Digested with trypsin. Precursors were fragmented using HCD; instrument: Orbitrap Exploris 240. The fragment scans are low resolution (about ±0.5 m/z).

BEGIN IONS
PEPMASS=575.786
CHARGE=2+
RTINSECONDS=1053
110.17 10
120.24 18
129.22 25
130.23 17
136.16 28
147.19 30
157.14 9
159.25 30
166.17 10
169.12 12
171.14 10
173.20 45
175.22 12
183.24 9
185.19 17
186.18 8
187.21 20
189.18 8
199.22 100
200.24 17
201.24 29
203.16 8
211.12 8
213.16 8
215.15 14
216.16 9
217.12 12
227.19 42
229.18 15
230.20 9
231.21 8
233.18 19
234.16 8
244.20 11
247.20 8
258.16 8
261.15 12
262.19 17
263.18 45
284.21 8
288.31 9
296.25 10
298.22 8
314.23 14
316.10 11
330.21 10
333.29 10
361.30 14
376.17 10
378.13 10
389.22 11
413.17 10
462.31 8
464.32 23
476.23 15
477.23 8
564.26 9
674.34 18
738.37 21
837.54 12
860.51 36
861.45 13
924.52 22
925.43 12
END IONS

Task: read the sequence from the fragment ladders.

The uncharged mass of the precursor at m/z 575.786 (2+) is 1149.557 Da.

We read the y series from the C-terminus, starting from water plus a proton (19.018):
y1 147.19: +128.17 = K/Q
y2 262.19: +115.00 = D
y3 361.30: +99.11 = V
y4 476.23: +114.93 = D
y6 738.37: +262.14 = a gap consistent with D + F, or D + M(+15.99), or M + M, or V + Y
y7 837.54: +99.17 = V
y8 924.52: +86.98 = S
Step from the final y ion to the whole peptide (MH+): 226.04 = a gap consistent with E + P, or L/I + L/I

b series, read from the N-terminus, beginning at a proton (1.007):
b2 227.19: +226.18 = a gap consistent with E + P, or L/I + L/I
b3 314.23: +87.04 = S

Sequence with mass gaps: [226.18]SV[262.14]DVD(K/Q).

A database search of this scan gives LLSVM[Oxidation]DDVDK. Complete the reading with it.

LL accounts for the 226.18 gap (calc. 226.168).
M[Oxidation]D accounts for the 262.14 gap (calc. 262.062).
Whole peptide: calculated 1149.559 Da, measured 1149.557.

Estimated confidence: 99%
Ions assigned: 147.19 y1, 199.22 a2, 227.19 b2, 244.20 y2-H2O, 262.19 y2, 296.25 b3-H2O, 314.23 b3, 361.30 y3, 476.23 y4, 738.37 y6, 837.54 y7, 924.52 y8, 925.43 y8 iso1